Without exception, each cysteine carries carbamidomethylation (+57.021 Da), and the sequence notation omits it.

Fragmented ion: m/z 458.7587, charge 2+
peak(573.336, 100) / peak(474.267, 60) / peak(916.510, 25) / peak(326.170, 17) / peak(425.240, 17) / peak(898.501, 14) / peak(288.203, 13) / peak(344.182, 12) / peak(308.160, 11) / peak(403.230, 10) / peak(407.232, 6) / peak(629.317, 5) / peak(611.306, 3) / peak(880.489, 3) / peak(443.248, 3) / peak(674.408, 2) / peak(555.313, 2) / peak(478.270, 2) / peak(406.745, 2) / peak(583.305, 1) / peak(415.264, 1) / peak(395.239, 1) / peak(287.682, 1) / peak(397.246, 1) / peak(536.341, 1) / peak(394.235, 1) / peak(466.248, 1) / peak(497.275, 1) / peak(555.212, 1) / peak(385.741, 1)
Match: EK[hydroxyisobutyryl]VADLR
Estimated probability: 90%
Elemental formula: C39H69N11O14 | Precursor error: +0.3 ppm | Bond coverage: 5 of 6 | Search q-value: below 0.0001 | Source protein: Xaa-Pro aminopeptidase 1 (Xpnpep1, Q6P1B1) | Location: 180-186 | Protein's organism: Mus musculus | Order not shown by the fragments: L6-R7
Annotated peaks: {"288.203": "y2 +LR", "403.230": "y3 +D", "474.267": "y4 +A", "573.336": "y5 +V", "394.235": "y6^2 +K[hydroxyisobutyryl]", "344.182": "b2 +EK[hydroxyisobutyryl]", "443.248": "b3 +V", "629.317": "b5 +AD", "326.170": "b2-H2O", "425.240": "b3-H2O", "611.306": "b5-H2O", "916.510": "p"}

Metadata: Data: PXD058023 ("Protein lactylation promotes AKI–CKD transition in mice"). This one is from Mus musculus. The sample: material: kidney. The protein sample was treated with trypsin for digestion. What were the spectra measured on? timsTOF Pro. Peaks come from MaxQuant's processed lists, in which most multiply charged fragments are given as 1+.